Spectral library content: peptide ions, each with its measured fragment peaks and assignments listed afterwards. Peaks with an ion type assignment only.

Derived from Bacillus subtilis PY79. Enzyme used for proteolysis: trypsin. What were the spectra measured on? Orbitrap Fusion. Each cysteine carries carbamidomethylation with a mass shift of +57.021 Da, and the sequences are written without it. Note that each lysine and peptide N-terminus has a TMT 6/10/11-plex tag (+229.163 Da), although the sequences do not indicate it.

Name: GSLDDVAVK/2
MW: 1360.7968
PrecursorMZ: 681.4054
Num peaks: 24
230.171 100 tag ion
287.193 8 b1
346.230 6 a2
374.225 11 b2
376.277 64 y1
459.315 6 a3
475.346 17 y2
487.310 8 b3
546.383 20 y3
602.337 32 b4
645.452 24 y4
672.405 8 precursor-H2O(2+)
672.896 9 precursor-NH3(2+)
717.364 89 b5
760.480 14 y5
788.440 4 a6
816.433 29 b6
857.495 10 y6-H2O
859.475 5 a7
875.506 8 y6
887.470 42 b7
958.543 6 a8
986.537 31 b8
1075.620 5 y8
Chance of being right: 99%